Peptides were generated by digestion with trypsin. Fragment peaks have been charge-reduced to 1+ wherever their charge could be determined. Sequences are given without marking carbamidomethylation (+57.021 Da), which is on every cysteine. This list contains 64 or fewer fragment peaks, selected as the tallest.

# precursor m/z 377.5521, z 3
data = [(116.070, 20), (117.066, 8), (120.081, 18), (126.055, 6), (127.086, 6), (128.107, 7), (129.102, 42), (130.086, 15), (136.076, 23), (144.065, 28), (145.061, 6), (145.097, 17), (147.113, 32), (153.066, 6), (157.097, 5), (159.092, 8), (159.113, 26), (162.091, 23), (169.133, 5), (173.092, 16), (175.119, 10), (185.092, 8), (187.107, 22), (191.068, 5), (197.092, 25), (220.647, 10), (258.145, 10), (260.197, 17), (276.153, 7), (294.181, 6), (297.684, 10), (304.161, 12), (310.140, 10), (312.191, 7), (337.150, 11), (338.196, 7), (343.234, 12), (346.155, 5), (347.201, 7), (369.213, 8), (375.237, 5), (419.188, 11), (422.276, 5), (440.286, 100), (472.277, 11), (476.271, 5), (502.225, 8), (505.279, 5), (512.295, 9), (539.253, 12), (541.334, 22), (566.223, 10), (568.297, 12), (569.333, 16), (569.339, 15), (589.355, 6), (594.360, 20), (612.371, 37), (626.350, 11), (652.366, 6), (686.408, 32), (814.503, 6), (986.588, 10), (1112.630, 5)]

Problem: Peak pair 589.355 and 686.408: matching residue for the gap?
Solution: The residue mass of proline (P) is 97.053, which matches the gap of 97.053.

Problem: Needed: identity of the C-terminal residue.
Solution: K (lysine).

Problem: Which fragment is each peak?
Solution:
  147.113 y1 +K
  276.153 y2 +E
  476.271 y4 +SI
  589.355 y5 +L
  686.408 y6 +P
  814.503 y7 +K
  986.588 y9 +AT
  145.061 b2 +GS
  129.102 y1-H2O
  130.086 y1-NH3
  258.145 y2-H2O
  117.066 a2

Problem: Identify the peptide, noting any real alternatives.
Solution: GSATKPLSIEK [secure]

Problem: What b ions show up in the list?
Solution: b2.

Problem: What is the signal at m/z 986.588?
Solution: Ion: y9. m/z: 986.588. Corresponds to the last 9 residues (ATKPLSIEK), charge 1+.